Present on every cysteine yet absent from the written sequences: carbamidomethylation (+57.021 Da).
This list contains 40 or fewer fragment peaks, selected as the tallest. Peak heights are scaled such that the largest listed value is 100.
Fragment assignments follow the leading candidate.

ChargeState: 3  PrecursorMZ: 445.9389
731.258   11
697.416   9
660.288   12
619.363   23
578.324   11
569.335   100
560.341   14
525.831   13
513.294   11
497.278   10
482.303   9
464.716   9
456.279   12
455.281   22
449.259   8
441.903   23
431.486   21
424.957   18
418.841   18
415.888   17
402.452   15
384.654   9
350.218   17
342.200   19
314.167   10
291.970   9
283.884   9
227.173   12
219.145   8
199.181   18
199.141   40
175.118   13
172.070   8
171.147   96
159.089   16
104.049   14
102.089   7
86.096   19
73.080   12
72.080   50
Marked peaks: 560.341 y5, 455.281 y8++ +IVH, 569.335 y10++ +DL, 199.141 b2 +VV, 314.167 b3 +D, 171.147 a2, 199.181 internal LI-CO, 227.173 internal LI, 342.200 internal DLI, 350.218 internal IVH, 72.080 V immonium, 86.096 L/I immonium
Hits:
1. VVDLIVHIAKTQ, good, 85%
2. other, speculative, 15%
Modified residues: none
Molecular formula: C61H106N16O17
Monoisotopic mass: 1334.7922 Da
Mass error: +2.0 ppm
Share of listed intensity explained: 54%
From protein: Glyceraldehyde-3-phosphate dehydrogenase (L484_006912, W9SF99)
Location: 338-349

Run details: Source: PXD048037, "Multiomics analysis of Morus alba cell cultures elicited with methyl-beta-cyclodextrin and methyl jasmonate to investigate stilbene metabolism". This sample is of Morus alba origin. Conditions of this sample: material: suspension culture cells; extract: total protein, phenol extraction, tryptic digest. Proteins were proteolysed with trypsin. Acquisition: CID on 6550 iFunnel Q-TOF LC/MS.